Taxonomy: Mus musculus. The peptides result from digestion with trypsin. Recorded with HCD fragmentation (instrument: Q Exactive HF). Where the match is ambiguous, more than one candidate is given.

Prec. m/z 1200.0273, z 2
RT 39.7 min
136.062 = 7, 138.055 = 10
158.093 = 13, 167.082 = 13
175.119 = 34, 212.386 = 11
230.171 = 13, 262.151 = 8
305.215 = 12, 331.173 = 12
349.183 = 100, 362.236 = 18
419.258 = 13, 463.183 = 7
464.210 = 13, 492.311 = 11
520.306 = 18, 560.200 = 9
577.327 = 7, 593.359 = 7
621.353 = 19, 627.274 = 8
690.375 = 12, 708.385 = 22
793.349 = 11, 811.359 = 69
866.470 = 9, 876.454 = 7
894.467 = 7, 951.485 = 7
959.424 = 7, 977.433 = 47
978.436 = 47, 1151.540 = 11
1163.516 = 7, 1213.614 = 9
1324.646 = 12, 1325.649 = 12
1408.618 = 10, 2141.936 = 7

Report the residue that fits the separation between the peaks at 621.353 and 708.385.
The peaks are 87.032 apart, matching serine (S) with residue mass 87.032.

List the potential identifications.
(+304.21)-GGTTSWGTSGQPS(+79.97)PSYDSSR, 98%

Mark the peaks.
349.183 is y(3), 811.359 is y(7), 978.436 is y(9)-H3PO4 iso1, 977.433 is y(9)-H3PO4, 175.119 is y(1), 708.385 is b(5), 621.353 is b(4), 362.236 is b(1), 520.306 is b(3), 158.093 is y(1)-NH3, 464.210 is y(4), 419.258 is b(2), 690.375 is b(5)-H2O, 1325.649 is b(11) iso1, 305.215 is whole tag, 331.173 is y(3)-H2O, 1324.646 is b(11), 492.311 is a(3), 793.349 is y(7)-H2O, 866.470 is a(6), 627.274 is y(5), 262.151 is y(2), 894.467 is b(6), 951.485 is b(7), 463.183 is internal-PSYD, 876.454 is b(6)-H2O, 593.359 is a(4)

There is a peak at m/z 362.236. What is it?
The ion b(1) gives the peak at m/z 362.236; it corresponds to the first residue (G), charge 1+.